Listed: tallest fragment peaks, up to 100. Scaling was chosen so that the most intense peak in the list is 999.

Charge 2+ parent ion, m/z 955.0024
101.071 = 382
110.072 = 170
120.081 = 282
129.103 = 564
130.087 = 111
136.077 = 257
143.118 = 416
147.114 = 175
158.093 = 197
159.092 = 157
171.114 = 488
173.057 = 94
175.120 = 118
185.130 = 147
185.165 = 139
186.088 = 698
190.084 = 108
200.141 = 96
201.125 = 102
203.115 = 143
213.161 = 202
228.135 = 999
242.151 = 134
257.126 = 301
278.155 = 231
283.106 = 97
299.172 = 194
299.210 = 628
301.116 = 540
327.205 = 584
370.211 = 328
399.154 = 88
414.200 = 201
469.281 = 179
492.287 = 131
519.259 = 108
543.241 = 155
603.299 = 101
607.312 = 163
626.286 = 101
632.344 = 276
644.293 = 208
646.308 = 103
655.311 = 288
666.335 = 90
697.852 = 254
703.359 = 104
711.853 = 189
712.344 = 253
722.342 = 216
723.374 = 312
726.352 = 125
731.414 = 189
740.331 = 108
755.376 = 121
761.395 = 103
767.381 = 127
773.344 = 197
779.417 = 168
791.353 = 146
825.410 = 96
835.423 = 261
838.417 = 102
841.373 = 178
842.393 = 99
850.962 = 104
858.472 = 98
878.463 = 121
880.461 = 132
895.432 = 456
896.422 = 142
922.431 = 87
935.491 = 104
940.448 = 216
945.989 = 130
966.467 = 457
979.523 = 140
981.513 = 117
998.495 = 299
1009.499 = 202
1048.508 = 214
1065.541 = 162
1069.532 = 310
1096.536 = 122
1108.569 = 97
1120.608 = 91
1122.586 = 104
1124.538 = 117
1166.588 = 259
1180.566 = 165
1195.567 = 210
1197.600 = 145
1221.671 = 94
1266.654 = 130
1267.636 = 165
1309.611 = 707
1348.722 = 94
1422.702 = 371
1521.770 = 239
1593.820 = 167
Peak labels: 173.057 = b2 | 301.116 = b3 | 414.200 = b4 | 543.241 = b5 | 644.293 = b6 | 791.353 = b7 | 1048.508 = b9 | 1195.567 = b10 | 1309.611 = b12 | 655.311 = b12++ | 1422.702 = b13 | 711.853 = b13++ | 1521.770 = b14 | 761.395 = b14++ | 186.088 = y2-H2O | 257.126 = y3-H2O | 370.211 = y4-H2O | 1348.722 = y13-H2O | 283.106 = b3-H2O | 626.286 = b6-H2O | 773.344 = b7-H2O | 646.308 = b12-H2O++ | 945.989 = parent-H2O++ | 228.135 = internal-GGI | 299.172 = internal-GQL | 327.205 = internal-GGIV | 101.071 = Imm-Q | 120.081 = Imm-F
Proposed peptide: DGQLETFKEFGGIVLANA
ID confidence: 90%
Modifications: none
Molecular formula: C86H133N21O28
Calculated mass: 1907.9629 Da
Precursor mass error: +14.3 ppm
Bonds covered: 11 of 17
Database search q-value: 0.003
From protein: Aconitate hydratase, mitochondrial (ACO1, P19414)
Species: Saccharomyces cerevisiae
Neutral mass: 1907.990 Da
Termini: one end was not made by the enzyme
Residues whose order the peaks leave open: D1-G2, K8-E9, L15-A18

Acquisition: Sample: Saccharomyces cerevisiae. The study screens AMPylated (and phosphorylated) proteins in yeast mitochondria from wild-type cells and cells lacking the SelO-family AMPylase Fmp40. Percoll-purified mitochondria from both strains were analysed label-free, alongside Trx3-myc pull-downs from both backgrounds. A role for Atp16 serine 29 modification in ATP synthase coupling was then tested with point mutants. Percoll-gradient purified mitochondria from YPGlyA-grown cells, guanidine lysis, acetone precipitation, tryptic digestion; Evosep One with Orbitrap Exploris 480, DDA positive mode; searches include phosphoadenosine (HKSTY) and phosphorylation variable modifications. Experimental condition: material: mitochondria; genotype: fmp40 deletion; method: Orbitrap Exploris 480, DDA positive mode. Proteolytic enzyme: trypsin. Precursor fragmentation: HCD.